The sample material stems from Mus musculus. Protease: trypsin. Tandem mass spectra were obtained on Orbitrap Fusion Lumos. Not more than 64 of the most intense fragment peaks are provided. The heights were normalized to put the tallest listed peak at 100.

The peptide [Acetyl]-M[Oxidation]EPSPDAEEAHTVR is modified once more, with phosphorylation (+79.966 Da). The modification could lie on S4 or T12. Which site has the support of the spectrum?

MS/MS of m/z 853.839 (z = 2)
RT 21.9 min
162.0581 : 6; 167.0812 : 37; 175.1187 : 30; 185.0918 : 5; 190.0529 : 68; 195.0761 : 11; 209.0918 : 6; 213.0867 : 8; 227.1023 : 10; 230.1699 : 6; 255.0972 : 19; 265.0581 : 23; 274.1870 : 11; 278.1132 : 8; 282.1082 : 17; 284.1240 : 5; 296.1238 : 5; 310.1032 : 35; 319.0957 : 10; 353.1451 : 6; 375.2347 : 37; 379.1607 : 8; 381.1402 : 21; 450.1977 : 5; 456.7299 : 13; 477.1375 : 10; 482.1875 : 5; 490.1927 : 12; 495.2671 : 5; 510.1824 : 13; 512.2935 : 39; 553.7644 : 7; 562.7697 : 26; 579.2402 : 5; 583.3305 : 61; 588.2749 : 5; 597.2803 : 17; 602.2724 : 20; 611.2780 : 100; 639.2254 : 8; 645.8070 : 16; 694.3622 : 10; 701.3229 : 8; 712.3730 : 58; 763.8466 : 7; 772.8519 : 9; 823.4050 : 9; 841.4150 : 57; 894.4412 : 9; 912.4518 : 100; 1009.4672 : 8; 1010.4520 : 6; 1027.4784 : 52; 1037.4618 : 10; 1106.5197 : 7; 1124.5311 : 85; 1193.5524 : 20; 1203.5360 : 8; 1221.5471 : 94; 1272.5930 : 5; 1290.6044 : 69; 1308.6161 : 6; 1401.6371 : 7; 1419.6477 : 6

The modification is placed on S4, which gives [Acetyl]-M[Oxidation]EPS[Phospho]PDAEEAHTVR. S4, not T12, is consistent with y5 at 583.3305, y8 at 912.4518 and y10 at 1124.5311.

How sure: 99%
Explained peaks: {"162.0581": "a1", "175.1187": "y1", "185.0918": "int PD-CO", "190.0529": "b1", "209.0918": "int EP-H2O", "213.0867": "int PD", "227.1023": "int EP", "255.0972": "b2-CH4SO", "265.0581": "int PS[Phospho]", "274.1870": "y2", "284.1240": "int PDA", "319.0957": "b2", "375.2347": "y3", "456.7299": "y8^2+", "477.1375": "int PS[Phospho]PD", "495.2671": "y4-NH3", "512.2935": "y4", "553.7644": "y10-H2O^2+", "562.7697": "y10^2+", "583.3305": "y5", "597.2803": "y11-H3PO4^2+", "645.8070": "y12-H3PO4^2+", "694.3622": "y6-H2O", "712.3730": "y6", "823.4050": "y7-H2O", "841.4150": "y7", "894.4412": "y8-H2O", "912.4518": "y8", "1009.4672": "y9-H2O", "1010.4520": "y9-NH3", "1027.4784": "y9", "1106.5197": "y10-H2O", "1124.5311": "y10", "1193.5524": "y11-H3PO4", "1290.6044": "y12-H3PO4", "1419.6477": "y13-H3PO4"}